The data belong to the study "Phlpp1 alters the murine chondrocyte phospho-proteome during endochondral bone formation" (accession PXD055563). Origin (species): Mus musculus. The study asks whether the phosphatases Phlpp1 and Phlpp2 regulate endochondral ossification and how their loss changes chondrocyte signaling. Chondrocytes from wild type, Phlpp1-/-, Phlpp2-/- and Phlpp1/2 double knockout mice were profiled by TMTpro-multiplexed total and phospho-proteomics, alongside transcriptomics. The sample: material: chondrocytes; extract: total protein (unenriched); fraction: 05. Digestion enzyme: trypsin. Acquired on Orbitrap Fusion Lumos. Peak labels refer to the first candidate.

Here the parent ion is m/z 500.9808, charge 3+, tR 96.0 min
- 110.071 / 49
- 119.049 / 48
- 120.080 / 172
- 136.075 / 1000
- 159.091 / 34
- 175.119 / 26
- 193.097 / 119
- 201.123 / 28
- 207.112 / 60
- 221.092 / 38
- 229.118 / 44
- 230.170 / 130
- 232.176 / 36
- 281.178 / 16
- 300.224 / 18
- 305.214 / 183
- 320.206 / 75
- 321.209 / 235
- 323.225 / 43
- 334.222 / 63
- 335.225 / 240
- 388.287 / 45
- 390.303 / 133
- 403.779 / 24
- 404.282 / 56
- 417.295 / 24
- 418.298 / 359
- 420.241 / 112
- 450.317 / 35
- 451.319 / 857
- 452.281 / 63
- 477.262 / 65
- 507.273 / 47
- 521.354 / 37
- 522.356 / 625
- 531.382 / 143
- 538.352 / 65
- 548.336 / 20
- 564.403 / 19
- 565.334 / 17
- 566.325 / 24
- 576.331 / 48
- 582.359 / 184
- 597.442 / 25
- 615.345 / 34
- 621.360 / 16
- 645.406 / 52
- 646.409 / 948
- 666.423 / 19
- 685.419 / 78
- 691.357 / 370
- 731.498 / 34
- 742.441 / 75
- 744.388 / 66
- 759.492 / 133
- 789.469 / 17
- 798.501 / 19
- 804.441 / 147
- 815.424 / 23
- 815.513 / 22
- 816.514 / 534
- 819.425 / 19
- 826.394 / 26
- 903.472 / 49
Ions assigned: 136.08 [immonium Y], 193.10 [internal GY-CO], 201.12 [internal ID-CO], 221.09 [internal GY], 229.12 [internal ID], 305.21 [cleaved tag], 390.30 [a1], 418.30 [b1], 451.32 [y1], 477.26 [y6-NH3^2], 522.36 [y2], 531.38 [b2], 646.41 [b3], 685.42 [y3], 731.50 [a4], 742.44 [y4], 759.49 [b4], 798.50 [b5-H2O], 816.51 [b5]
Sequence: (tmtpro)-IIDLGYAK(tmtpro)
How sure: high
Calculated monoisotopic mass: 1499.9209 Da
Intensity explained: 65%
Bonds covered: 7 of 7
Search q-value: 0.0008
Observed mass: 1499.921 Da
Order not fixed by the main ion series: none